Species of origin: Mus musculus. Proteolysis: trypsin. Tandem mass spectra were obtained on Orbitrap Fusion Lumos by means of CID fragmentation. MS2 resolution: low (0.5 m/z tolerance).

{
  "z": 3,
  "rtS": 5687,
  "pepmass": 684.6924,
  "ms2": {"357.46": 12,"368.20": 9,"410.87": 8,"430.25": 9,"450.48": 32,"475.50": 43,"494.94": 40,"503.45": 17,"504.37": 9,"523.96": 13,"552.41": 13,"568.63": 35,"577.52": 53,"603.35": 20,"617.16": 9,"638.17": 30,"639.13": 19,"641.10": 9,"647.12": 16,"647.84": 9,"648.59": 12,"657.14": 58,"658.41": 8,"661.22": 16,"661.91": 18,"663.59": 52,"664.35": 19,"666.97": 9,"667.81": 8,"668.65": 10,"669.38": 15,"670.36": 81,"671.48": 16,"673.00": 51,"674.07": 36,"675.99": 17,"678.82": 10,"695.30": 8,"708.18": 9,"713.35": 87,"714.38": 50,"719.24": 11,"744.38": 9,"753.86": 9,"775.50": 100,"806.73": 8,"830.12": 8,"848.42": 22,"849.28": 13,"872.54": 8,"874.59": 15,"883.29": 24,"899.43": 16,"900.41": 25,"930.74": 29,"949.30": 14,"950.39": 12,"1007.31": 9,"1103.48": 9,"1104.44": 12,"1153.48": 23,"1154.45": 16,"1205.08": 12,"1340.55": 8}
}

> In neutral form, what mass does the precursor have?
The expression (m/z − 1.00728) × 3 evaluates to 2051.055 Da.

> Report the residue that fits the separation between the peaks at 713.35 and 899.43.
Delta = 186.08; match: tryptophan (W) (residue mass 186.08).

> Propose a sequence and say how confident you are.
(+229.16)-FTC(+57.02)PLTGM(+15.99)WPINTLR, very strong

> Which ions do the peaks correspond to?
y6+ 713.35
y7+ 899.43
y7++ 450.48
y8++ 523.96
y9+ 1103.48
y9++ 552.41
b3+ 638.17
b5+ 848.42
b6+ 949.30
b8+ 1153.48
b8++ 577.52
b9++ 670.36
b10++ 719.24
b11++ 775.50
y14-NH3++ 830.12
b7-H2O++ 494.94
b9-H2O++ 661.22
p-H2O+++ 678.82
y6+ iso1 714.38
b5+ iso1 849.28
b8+ iso1 1154.45

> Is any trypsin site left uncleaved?
Zero.

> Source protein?
Beta-2-glycoprotein 1 (Apoh, Q01339), residues 64 to 78; the same sequence is also encoded elsewhere (other genes: 1).